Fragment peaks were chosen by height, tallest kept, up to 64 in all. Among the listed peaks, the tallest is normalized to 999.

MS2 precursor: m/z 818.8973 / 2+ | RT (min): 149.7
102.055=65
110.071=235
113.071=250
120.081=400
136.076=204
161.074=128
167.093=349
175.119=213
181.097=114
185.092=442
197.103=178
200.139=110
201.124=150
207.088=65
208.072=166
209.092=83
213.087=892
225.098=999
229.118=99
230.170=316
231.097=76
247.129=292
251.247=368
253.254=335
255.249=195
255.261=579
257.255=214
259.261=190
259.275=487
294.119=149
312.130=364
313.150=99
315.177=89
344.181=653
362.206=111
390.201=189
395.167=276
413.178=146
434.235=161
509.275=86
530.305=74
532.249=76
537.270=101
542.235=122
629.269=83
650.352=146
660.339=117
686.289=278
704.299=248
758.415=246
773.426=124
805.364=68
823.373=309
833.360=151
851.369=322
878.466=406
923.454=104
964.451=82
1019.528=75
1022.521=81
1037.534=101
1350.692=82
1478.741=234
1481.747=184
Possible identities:
1) SHSTFSGFLISEPDI - near certain, 99%
Calculated mass: 1635.7781 Da
Precursor mass error: +1.2 ppm
Bond coverage: 8 of 14
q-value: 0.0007
Observed mass: 1635.780 Da
Order not shown by the fragments: S1-H2, F5-G7, I10-E12, D14-I15
Explained peaks:
102.055=65 [imm E]
110.071=235 [imm H]
113.071=250 [?]
120.081=400 [imm F]
136.076=204 [?]
161.074=128 [?]
167.093=349 [?]
175.119=213 [?]
181.097=114 [?]
185.092=442 [?]
197.103=178 [a2]
200.139=110 [?]
201.124=150 [?]
207.088=65 [b2-H2O]
208.072=166 [?]
209.092=83 [?]
213.087=892 [?]
225.098=999 [b2]
229.118=99 [y2-H2O]
230.170=316 [?]
231.097=76 [?]
247.129=292 [y2]
251.247=368 [?]
253.254=335 [?]
255.249=195 [?]
255.261=579 [?]
257.255=214 [?]
259.261=190 [?]
259.275=487 [?]
294.119=149 [b3-H2O]
312.130=364 [b3]
313.150=99 [?]
315.177=89 [?]
344.181=653 [y3]
362.206=111 [?]
390.201=189 [?]
395.167=276 [b4-H2O]
413.178=146 [b4]
434.235=161 [?]
509.275=86 [?]
530.305=74 [?]
532.249=76 [?]
537.270=101 [?]
542.235=122 [b5-H2O]
629.269=83 [b6-H2O]
650.352=146 [?]
660.339=117 [?]
686.289=278 [b7-H2O]
704.299=248 [b7]
758.415=246 [?]
773.426=124 [?]
805.364=68 [?]
823.373=309 [a8]
833.360=151 [b8-H2O]
851.369=322 [b8]
878.466=406 [?]
923.454=104 [?]
964.451=82 [b9]
1019.528=75 [?]
1022.521=81 [?]
1037.534=101 [?]
1350.692=82 [?]
1478.741=234 [?]
1481.747=184 [?]

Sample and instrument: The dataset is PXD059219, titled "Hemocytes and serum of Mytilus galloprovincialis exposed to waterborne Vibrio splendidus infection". Biological source: Mytilus galloprovincialis. Experimental condition: run type: fraction series; material: hemocytes; tmt mix: 5 control and 5 Vibrio splendidus infected pools; fraction: high pH fraction 5. Proteins were proteolysed with trypsin. The data come from LTQ Orbitrap Elite.